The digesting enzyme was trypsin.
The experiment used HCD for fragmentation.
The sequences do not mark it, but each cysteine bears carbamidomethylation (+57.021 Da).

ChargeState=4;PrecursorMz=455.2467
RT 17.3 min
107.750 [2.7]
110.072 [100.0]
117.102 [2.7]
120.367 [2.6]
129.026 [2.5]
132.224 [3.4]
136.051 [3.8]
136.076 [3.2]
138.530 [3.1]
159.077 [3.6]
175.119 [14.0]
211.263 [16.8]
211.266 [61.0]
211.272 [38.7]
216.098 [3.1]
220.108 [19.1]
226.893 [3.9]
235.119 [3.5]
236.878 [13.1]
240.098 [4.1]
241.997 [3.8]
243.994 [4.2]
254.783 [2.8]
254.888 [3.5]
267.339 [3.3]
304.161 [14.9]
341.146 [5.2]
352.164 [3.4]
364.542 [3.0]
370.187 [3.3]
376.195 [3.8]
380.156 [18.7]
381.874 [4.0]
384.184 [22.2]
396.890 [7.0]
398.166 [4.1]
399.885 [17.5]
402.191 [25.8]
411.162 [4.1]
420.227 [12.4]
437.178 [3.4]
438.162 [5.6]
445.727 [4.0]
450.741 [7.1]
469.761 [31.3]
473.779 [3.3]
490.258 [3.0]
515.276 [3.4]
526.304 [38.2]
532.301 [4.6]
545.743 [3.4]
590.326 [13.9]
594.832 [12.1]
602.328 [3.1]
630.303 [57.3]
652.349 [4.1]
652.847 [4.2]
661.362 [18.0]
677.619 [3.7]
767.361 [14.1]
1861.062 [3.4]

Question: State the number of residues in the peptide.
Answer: 14 residues long.

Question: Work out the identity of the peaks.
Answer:
175.119 → y_1 +R
304.161 → y_2 +E
420.227 → y_6^2
469.761 → y_7^2 +V
526.304 → y_8^2 +I
594.832 → y_9^2 +H
396.890 → y_9^3
652.349 → y_10^2 +D
402.191 → b_3 +RNM
515.276 → b_4 +I
630.303 → b_5 +D
767.361 → b_6 +H
384.184 → b_6^2
490.258 → b_8^2 +IV
450.741 → parent-H2O^4
110.072 → immonium H
652.847 → y_10^2 M+1

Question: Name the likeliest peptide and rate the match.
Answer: RNMIDHIVLHREER
How sure: 0.99

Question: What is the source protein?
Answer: Zinc finger protein 462 (ZNF462, Q96JM2), residues 2267 to 2280.

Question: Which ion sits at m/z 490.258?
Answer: The peak at m/z 490.258 comes from b_8^2, that is, the first 8 residues (RNMIDHIV), charge 2+.

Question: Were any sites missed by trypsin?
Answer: The count is 2, after R1 and R11.